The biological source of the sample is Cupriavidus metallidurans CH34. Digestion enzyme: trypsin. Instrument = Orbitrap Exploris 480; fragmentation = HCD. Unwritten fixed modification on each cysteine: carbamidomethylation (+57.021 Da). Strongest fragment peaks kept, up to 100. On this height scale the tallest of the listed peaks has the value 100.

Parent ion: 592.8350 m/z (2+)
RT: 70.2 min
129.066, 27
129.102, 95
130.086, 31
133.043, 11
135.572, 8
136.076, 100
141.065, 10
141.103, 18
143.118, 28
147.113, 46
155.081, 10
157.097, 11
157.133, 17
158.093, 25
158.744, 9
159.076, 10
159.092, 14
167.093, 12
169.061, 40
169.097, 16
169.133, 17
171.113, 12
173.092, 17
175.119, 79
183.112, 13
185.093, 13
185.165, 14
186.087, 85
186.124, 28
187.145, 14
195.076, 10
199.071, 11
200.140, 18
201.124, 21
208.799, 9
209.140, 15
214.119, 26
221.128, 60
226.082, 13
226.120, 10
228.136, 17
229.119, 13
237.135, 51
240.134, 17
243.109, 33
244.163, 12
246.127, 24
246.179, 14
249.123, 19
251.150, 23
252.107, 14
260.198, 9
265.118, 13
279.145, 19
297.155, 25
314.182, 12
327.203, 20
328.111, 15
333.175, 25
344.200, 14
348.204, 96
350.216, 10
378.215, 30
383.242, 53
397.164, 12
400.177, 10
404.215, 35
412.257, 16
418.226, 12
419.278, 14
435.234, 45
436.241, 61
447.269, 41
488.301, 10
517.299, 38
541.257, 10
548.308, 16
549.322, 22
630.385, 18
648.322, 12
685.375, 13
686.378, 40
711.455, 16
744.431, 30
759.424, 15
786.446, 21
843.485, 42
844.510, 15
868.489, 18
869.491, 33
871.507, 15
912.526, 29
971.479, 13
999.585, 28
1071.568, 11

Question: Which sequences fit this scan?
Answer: GQGVVNILAADK (confidence 0.99)

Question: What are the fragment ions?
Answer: 129.102: y1-H2O; 130.086: y1-NH3; 147.113: y1; 158.093: a2; 169.061: b2-NH3; 186.087: b2; 226.082: b3-NH3; 243.109: b3; 327.203: VNI internal; 333.175: y3; 404.215: y4; 412.257: NILA internal; 517.299: y5; 630.385: y6; 744.431: y7; 843.485: y8; 999.585: y10